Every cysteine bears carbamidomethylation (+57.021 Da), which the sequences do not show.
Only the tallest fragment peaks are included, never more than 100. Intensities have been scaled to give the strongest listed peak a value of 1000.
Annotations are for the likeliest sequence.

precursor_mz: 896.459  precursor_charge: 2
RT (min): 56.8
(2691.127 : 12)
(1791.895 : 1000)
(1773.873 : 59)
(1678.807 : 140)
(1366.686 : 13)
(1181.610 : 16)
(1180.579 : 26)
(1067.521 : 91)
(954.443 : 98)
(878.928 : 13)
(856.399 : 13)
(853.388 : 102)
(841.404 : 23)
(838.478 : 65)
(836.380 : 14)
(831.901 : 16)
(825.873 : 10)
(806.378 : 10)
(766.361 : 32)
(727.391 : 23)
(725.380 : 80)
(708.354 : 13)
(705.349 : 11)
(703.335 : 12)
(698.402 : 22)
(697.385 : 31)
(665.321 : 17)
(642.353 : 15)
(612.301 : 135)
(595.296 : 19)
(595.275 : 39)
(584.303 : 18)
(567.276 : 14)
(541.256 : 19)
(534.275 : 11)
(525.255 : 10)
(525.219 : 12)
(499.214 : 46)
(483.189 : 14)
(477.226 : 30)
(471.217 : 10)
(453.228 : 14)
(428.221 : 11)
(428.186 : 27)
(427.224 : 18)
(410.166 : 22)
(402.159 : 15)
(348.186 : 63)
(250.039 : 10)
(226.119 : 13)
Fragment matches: 348.186 -> y3, 402.159 -> internal SENA, 427.224 -> b4, 477.226 -> y4, 499.214 -> internal PSENA, 525.255 -> y10-H2O++, 541.256 -> b5, 584.303 -> a6, 595.275 -> b6-NH3, 612.301 -> b6, 665.321 -> y6, 697.385 -> a7, 708.354 -> b7-NH3, 725.380 -> b7, 766.361 -> y7, 836.380 -> y8-NH3, 838.478 -> b8, 853.388 -> y8, 954.443 -> y9, 1067.521 -> y10, 1678.807 -> y16, 1791.895 -> precursor
ID: IPSENAIITSTSTESNK (99%)
PTMs: none
Bond coverage: 11 of 16
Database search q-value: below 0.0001
Species: Schizosaccharomyces pombe
Neutral mass: 1790.903 Da

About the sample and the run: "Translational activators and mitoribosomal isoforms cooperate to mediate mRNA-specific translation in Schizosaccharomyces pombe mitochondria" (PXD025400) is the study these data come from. This sample is of Schizosaccharomyces pombe 927 origin. Conditions of this sample: material: mitochondria; extract: anti-cMyc immunoprecipitate. Proteins were cut into peptides with trypsin. Spectrometer: timsTOF Pro.